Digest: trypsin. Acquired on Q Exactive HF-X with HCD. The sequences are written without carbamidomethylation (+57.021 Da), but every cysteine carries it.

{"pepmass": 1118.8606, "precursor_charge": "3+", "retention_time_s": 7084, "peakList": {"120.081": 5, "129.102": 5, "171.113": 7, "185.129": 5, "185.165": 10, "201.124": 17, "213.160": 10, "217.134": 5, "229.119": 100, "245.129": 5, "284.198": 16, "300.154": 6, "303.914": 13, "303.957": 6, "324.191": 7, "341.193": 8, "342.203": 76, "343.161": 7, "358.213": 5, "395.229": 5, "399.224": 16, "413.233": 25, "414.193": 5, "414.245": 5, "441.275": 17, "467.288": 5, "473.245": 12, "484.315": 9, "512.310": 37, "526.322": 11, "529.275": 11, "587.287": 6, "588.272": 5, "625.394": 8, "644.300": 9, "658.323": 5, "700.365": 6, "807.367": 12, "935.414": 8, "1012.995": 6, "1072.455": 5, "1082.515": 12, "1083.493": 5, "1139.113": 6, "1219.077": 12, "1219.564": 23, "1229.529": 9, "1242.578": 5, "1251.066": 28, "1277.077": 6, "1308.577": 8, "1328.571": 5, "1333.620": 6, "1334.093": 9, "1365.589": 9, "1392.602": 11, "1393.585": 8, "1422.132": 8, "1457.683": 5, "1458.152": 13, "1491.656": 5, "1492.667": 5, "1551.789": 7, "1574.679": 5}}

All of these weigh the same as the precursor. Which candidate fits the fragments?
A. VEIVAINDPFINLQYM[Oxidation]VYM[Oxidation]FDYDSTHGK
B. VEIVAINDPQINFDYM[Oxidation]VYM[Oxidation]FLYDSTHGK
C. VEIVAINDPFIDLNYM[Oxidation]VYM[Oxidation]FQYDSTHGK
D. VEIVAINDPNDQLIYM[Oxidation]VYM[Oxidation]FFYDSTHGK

Answer: C
The number of matched b and y ions is 15 for A, 14 for B, 18 for C and 14 for D.

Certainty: 99%
What each peak is:
120.081: F immonium
129.102: y1-H2O
171.113: int(VA)
185.129: int(AI)
185.165: int(IV-CO)
201.124: a2
213.160: int(IV)
217.134: int(PF-CO)
229.119: b2
245.129: int(PF)
284.198: int(IVA)
324.191: b3-H2O
341.193: y3
342.203: b3
343.161: int(IND)
358.213: int(PFI)
441.275: b4
484.315: a5
512.310: b5
529.275: y5
625.394: b6
644.300: y6
700.365: int(PFIDLN)
807.367: y7
935.414: y8
1072.455: y17++
1229.529: y10
1251.066: y20++
1308.577: y21++
1365.589: y22++
1392.602: y11
1422.132: y23++
1491.656: y12
1492.667: y12 M+1